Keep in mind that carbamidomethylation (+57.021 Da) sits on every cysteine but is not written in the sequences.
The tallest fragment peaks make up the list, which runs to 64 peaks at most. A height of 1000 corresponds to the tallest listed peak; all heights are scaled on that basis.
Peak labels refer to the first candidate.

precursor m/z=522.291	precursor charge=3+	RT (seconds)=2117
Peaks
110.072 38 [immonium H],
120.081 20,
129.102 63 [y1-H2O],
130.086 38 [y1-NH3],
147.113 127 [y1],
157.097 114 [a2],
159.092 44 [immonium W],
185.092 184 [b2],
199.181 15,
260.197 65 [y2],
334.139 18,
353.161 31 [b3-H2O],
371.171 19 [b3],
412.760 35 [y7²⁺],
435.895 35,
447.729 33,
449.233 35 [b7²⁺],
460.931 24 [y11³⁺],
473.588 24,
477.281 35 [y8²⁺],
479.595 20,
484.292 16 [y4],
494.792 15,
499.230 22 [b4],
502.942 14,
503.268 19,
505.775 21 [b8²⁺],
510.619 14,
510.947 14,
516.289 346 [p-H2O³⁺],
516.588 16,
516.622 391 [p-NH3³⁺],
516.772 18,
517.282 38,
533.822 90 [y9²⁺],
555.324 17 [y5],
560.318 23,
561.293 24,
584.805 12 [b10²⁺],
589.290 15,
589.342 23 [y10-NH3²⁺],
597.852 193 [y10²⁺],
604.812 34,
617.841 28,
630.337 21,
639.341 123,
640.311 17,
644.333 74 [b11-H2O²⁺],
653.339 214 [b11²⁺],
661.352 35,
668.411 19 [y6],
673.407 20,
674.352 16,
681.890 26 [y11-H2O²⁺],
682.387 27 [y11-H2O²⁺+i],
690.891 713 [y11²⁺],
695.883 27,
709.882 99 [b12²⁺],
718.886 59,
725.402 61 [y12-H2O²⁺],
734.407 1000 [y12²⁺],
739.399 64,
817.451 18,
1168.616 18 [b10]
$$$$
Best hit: PSWQLERLASHIK [very high]
PTMs: none; Theoretical neutral mass: 1563.8522 Da; Share of listed intensity explained: 83%

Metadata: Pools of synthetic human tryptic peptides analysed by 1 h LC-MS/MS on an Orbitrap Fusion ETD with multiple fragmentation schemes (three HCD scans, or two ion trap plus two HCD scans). Conditions of this sample: run type: standard. Fragmented by HCD. Origin: chemical peptide synthesis.